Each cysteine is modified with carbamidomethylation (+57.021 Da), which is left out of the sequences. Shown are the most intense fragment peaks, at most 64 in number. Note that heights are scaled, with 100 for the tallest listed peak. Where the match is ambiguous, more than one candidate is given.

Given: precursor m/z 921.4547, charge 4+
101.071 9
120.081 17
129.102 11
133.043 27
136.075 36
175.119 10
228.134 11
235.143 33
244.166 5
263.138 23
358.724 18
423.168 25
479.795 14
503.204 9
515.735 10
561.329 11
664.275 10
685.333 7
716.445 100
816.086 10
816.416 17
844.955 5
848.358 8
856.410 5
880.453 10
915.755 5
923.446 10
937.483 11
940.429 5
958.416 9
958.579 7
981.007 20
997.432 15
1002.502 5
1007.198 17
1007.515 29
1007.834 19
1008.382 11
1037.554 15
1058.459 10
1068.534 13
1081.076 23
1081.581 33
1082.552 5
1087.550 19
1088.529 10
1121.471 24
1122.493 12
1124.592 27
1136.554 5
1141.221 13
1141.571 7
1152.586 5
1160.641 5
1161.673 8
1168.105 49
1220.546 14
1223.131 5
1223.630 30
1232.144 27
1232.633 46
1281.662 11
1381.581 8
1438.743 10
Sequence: VYCGPSPSCLVQSSSLSN(+0.98)AHIDYTTKPAIIFRI
Match confidence: highly likely, 90%
Modifications: deamidation on N18 | Monoisotopic mass: 3681.8171 Da | Explained intensity: 53% | Backbone bonds with an ion: 13 of 32 | Protein's organism: Homo sapiens | Measured neutral mass: 3681.790 Da | Residues whose order the peaks leave open: V1-Y2, P5-S6, P7-S8, S17-I33
Peak labels: Q immonium 101.07, F immonium 120.08, C(cam) immonium 133.04, Y immonium 136.08, int. VQ 228.13, a2 235.14, b2 263.14, b3 423.17, b6 664.28, int. PSCLVQ 685.33, b8 848.36, y17++ 981.01, y27+++ 1007.20, b9 1008.38, y18++ 1037.55, b20-NH3++ 1058.46, y29+++ 1068.53, y19++ 1081.08, y19++ M+1 1081.58, y30+++ 1087.55, b10 1121.47, y20++ 1124.59, y21++ 1168.11, b11 1220.55, y22-H2O++ 1223.13, y22-NH3++ 1223.63, y22++ 1232.14, y23++ 1281.66

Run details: Sampled organism(s): Homo sapiens. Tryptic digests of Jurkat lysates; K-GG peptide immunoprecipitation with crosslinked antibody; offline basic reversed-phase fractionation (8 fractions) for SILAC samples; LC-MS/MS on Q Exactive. Sample conditions: extract: K-GG peptide immunoprecipitation; dose: 15 mg protein input. Fragmented using HCD.